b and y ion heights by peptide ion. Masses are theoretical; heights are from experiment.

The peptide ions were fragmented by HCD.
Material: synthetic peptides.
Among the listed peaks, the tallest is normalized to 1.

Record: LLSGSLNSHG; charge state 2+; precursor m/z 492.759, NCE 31
(213.10, 0.110) y(2);
(227.18, 0.300) b(2);
(300.13, 0.070) y(3);
(314.21, 0.030) b(3);
(414.17, 0.080) y(4);
(436.22, 0.020) y(9) 2+;
(527.26, 0.060) y(5);
(614.29, 0.060) y(6);
(671.31, 0.160) y(7);
(758.34, 1.000) y(8);
(871.43, 0.110) y(9)

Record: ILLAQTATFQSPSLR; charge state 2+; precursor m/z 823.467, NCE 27
(175.12, 0.070) y(1);
(227.18, 0.780) b(2);
(288.20, 0.010) y(2);
(340.26, 0.430) b(3);
(375.24, 0.030) y(3);
(411.30, 0.190) b(4);
(472.29, 0.400) y(4);
(539.36, 0.120) b(5);
(559.32, 0.460) y(5);
(618.32, 0.070) y(11) 2+;
(640.40, 0.100) b(6);
(653.84, 0.050) y(12) 2+;
(687.38, 0.340) y(6);
(710.38, 0.090) y(13) 2+;
(711.44, 0.060) b(7);
(766.93, 0.030) y(14) 2+;
(812.49, 0.030) b(8);
(834.45, 0.410) y(7);
(935.49, 0.740) y(8);
(959.56, 0.030) b(9);
(1006.53, 0.770) y(9);
(1087.61, 0.030) b(10);
(1107.58, 1.000) y(10);
(1174.65, 0.010) b(11);
(1235.64, 0.670) y(11);
(1306.68, 0.540) y(12);
(1419.76, 0.260) y(13)

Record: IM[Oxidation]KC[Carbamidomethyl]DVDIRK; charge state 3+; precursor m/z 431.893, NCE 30
(147.11, 0.190) y(1);
(195.11, 0.030) b(3) 2+;
(208.65, 0.190) y(3) 2+;
(261.13, 0.110) b(2);
(266.17, 0.080) y(4) 2+;
(303.21, 0.120) y(2);
(315.70, 0.290) y(5) 2+;
(332.64, 0.190) b(5) 2+;
(373.21, 0.020) y(6) 2+;
(382.18, 0.020) b(6) 2+;
(416.30, 1.000) y(3);
(439.69, 0.020) b(7) 2+;
(453.23, 0.210) y(7) 2+;
(517.28, 0.610) y(8) 2+;
(531.32, 0.860) y(4);
(549.25, 0.050) b(4);
(590.79, 0.940) y(9) 2+;
(630.39, 0.190) y(5);
(664.28, 0.160) b(5);
(745.42, 0.180) y(6);
(878.37, 0.020) b(7);
(905.45, 0.410) y(7);
(1033.55, 0.020) y(8)

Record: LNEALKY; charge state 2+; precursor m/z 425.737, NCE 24
(182.08, 1.000) y(1);
(310.18, 0.478) y(2);
(335.20, 0.043) b(6) 2+;
(357.18, 0.217) b(3);
(423.26, 0.217) y(3);
(428.21, 0.130) b(4);
(541.30, 0.391) b(5);
(669.39, 0.174) b(6)

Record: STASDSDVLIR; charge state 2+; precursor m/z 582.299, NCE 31
(175.12, 0.230) y(1);
(189.09, 0.510) b(2);
(260.12, 0.080) b(3);
(288.20, 0.110) y(2);
(347.16, 0.060) b(4);
(401.29, 0.180) y(3);
(452.74, 0.030) y(8) 2+;
(462.18, 0.030) b(5);
(488.26, 0.040) y(9) 2+;
(500.36, 0.230) y(4);
(538.78, 0.020) y(10) 2+;
(615.38, 0.190) y(5);
(702.41, 0.460) y(6);
(763.31, 0.010) b(8);
(817.44, 0.510) y(7);
(904.47, 1.000) y(8);
(975.51, 0.990) y(9);
(1076.56, 0.010) y(10)

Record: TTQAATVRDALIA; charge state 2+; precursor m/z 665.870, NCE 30
(203.10, 0.150) b(2);
(203.14, 0.390) y(2);
(331.16, 0.080) b(3);
(402.20, 0.150) b(4);
(472.74, 0.080) b(9) 2+;
(473.24, 0.060) b(5);
(508.26, 0.180) b(10) 2+;
(564.80, 0.080) b(11) 2+;
(574.28, 0.010) b(6);
(621.35, 0.030) b(12) 2+;
(658.39, 0.100) y(6);
(757.46, 0.110) y(7);
(829.45, 0.030) b(8);
(858.50, 0.270) y(8);
(929.54, 0.370) y(9);
(944.48, 0.020) b(9);
(1000.58, 0.370) y(10);
(1015.52, 0.280) b(10);
(1128.60, 1.000) b(11)

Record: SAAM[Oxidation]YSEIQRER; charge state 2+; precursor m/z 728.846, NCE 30
(159.08, 0.400) b(2);
(175.12, 1.000) y(1);
(230.11, 0.470) b(3);
(304.16, 0.080) y(2);
(377.15, 0.260) b(4);
(415.73, 0.070) y(6) 2+;
(459.24, 0.080) y(7) 2+;
(540.78, 0.210) y(8) 2+;
(614.29, 0.080) y(9) 2+;
(649.81, 0.090) y(10) 2+;
(685.33, 0.070) y(11) 2+;
(701.41, 0.360) y(5);
(917.48, 0.190) y(7);
(1080.54, 0.080) y(8);
(1282.57, 0.300) b(11)

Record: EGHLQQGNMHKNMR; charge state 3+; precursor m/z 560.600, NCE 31
(175.12, 0.138) y(1);
(324.13, 0.436) b(3);
(343.18, 0.192) y(5) 2+;
(408.70, 0.074) y(6) 2+;
(420.20, 0.287) y(3);
(437.21, 0.096) b(4);
(465.72, 0.053) y(7) 2+;
(494.23, 0.213) y(8) 2+;
(548.30, 0.447) y(4);
(558.26, 0.330) y(9) 2+;
(565.27, 0.106) b(5);
(566.75, 0.043) b(10) 2+;
(622.29, 0.564) y(10) 2+;
(630.80, 0.096) b(11) 2+;
(678.83, 1.000) y(11) 2+;
(685.36, 0.245) y(5);
(687.82, 0.053) b(12) 2+;
(693.33, 0.064) b(6);
(747.36, 0.117) y(12) 2+;
(753.34, 0.043) b(13) 2+;
(775.88, 0.053) y(13) 2+;
(816.40, 0.043) y(6);
(864.40, 0.074) b(8);
(987.46, 0.074) y(8)

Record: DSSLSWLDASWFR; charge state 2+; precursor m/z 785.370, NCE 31
(175.12, 0.180) y(1);
(203.07, 0.100) b(2);
(290.10, 0.220) b(3);
(322.19, 0.140) y(2);
(403.18, 0.070) b(4);
(490.21, 0.100) b(5);
(508.27, 0.140) y(3);
(595.30, 0.240) y(4);
(666.34, 0.710) y(5);
(676.29, 0.020) b(6);
(684.34, 0.010) y(11) 2+;
(781.36, 0.850) y(6);
(894.45, 0.860) y(7);
(1080.53, 0.710) y(8);
(1167.56, 1.000) y(9);
(1280.64, 0.100) y(10);
(1367.67, 0.030) y(11)

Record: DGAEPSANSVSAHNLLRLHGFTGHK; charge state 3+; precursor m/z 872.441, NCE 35
(147.11, 0.110) y(1);
(173.06, 1.000) b(2);
(244.09, 0.820) b(3);
(284.17, 0.150) y(2);
(341.19, 0.110) y(3);
(373.14, 0.120) b(4);
(442.24, 0.150) y(4);
(589.31, 0.060) y(5);
(646.33, 0.290) y(6);
(696.90, 0.060) y(12) 2+;
(765.43, 0.150) y(13) 2+;
(783.39, 0.130) y(7);
(800.94, 0.150) y(14) 2+;
(844.46, 0.380) y(15) 2+;
(893.99, 0.180) y(16) 2+;
(896.47, 0.060) y(8);
(937.51, 0.240) y(17) 2+;
(994.53, 0.230) y(18) 2+;
(1030.05, 0.180) y(19) 2+;
(1052.57, 0.090) y(9);
(1073.57, 0.280) y(20) 2+;
(1122.09, 0.710) y(21) 2+;
(1165.66, 0.030) y(10);
(1392.79, 0.050) y(12);
(1529.84, 0.030) y(13)